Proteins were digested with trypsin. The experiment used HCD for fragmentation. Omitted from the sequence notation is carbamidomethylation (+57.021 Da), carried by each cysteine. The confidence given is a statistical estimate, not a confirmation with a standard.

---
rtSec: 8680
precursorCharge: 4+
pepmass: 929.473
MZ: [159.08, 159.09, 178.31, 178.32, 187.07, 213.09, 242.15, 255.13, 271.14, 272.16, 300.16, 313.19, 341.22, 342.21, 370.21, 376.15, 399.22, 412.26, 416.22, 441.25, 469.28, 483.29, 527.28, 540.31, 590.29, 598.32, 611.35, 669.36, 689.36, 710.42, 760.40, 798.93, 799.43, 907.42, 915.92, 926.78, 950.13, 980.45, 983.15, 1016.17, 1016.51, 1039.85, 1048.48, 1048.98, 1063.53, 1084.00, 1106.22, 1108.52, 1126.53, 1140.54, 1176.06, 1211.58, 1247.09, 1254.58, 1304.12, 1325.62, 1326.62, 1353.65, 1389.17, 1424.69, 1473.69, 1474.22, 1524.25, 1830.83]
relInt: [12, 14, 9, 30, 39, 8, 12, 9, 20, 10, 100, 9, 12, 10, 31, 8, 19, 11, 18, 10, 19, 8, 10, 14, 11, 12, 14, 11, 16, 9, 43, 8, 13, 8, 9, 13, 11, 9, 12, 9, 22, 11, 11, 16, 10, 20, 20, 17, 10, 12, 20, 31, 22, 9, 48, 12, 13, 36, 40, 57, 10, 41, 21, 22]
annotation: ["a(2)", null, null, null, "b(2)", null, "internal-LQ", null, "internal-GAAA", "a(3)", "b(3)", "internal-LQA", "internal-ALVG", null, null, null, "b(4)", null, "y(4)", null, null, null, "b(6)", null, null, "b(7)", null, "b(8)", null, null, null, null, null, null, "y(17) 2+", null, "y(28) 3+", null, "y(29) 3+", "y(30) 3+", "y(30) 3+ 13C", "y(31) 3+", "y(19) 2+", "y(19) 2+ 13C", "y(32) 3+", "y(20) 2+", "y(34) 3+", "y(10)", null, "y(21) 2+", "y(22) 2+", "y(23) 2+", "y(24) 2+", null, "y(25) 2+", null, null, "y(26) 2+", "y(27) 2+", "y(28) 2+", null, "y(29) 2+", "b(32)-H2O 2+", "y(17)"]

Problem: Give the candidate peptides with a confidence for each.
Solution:
1. DALVGAAAVVAAVNAAALAHQPHACGTVGCLQAYPGSR, 0.99

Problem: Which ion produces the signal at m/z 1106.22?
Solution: The ion y(34) 3+ accounts for m/z 1106.22: the last 34 residues (GAAAVVAAVNAAALAHQPHACGTVGCLQAYPGSR), charge 3+.